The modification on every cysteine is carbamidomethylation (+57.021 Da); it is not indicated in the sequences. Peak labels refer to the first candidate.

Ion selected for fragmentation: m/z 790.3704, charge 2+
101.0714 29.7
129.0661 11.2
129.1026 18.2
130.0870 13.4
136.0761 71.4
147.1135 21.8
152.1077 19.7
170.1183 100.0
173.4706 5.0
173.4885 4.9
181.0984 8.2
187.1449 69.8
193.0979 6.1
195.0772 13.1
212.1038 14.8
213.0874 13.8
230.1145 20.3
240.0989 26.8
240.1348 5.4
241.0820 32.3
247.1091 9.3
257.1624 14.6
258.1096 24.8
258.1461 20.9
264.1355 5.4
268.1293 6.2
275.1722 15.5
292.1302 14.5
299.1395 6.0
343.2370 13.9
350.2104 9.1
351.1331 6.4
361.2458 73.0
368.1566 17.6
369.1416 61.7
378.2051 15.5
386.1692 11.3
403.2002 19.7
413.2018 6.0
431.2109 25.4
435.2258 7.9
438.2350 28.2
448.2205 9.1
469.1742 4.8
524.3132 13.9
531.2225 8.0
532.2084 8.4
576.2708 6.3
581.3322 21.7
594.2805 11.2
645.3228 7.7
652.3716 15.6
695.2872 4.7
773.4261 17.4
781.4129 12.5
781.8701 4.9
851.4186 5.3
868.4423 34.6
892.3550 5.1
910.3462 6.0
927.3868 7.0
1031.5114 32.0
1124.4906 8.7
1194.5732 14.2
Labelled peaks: 136.0761 [imm. Y], 369.1416 [b3-NH3], 868.4423 [y6], 241.0820 [b2-NH3], 1031.5114 [y7], 101.0714 [a1], 438.2350 [y3], 240.0989 [b2-H2O], 258.1096 [b2], 147.1135 [y1], 258.1461 [y2-NH3], 230.1145 [a2], 129.1026 [y1-H2O], 368.1566 [b3-H2O], 652.3716 [y4], 378.2051 [int. K[hydroxyisobutyryl]Y], 275.1722 [y2], 257.1624 [y2-H2O], 292.1302 [int. QY], 1194.5732 [y8], 130.0870 [y1-NH3], 781.4129 [y5], 386.1692 [b3], 594.2805 [int. YSEK[hydroxyisobutyryl]], 350.2104 [int. K[hydroxyisobutyryl]Y-CO], 1124.4906 [b8-H2O], 532.2084 [b4-NH3], 531.2225 [b4-H2O], 264.1355 [int. QY-CO], 851.4186 [y6-NH3]
Top hit: QEQYYSEK[hydroxyisobutyryl]YQK
Reliability: 0.90
Modifications: hydroxyisobutyrylation on K8; Molecular formula: C71H102N16O25; Theoretical neutral mass: 1578.7202 Da; Precursor error: +3.8 ppm; Matched intensity: 53%; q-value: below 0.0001

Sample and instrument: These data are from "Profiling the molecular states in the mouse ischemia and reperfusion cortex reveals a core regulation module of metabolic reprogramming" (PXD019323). The sample comes from Mus musculus. Protein digestion was performed with trypsin. Recorded with HCD fragmentation (instrument: Q Exactive Plus).